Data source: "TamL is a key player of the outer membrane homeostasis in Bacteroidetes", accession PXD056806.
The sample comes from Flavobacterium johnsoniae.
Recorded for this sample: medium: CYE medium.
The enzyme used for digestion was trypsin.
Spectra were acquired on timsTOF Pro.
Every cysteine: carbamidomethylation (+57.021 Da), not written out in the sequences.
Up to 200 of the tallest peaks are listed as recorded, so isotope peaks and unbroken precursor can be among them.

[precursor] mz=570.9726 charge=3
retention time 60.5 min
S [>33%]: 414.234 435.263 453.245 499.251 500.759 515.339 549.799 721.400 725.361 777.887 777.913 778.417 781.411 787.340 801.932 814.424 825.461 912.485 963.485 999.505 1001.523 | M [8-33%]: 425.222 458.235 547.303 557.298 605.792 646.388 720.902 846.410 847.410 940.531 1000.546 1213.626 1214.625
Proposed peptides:
1) GVDLIDVSSGGLVSHQK - probable, 90%
Modifications: none
Formula: C73H123N21O26
Calculated mass: 1709.8948 Da
Intensity explained: 28%
Bonds covered: 6 of 16
Ions assigned: 549.799: y11++; 777.913: y15++; 778.417: y15++ iso1; 781.411: b8-H2O; 825.461: y8; 912.485: y9; 999.505: y10; 1213.626: y12; 1214.625: y12 iso1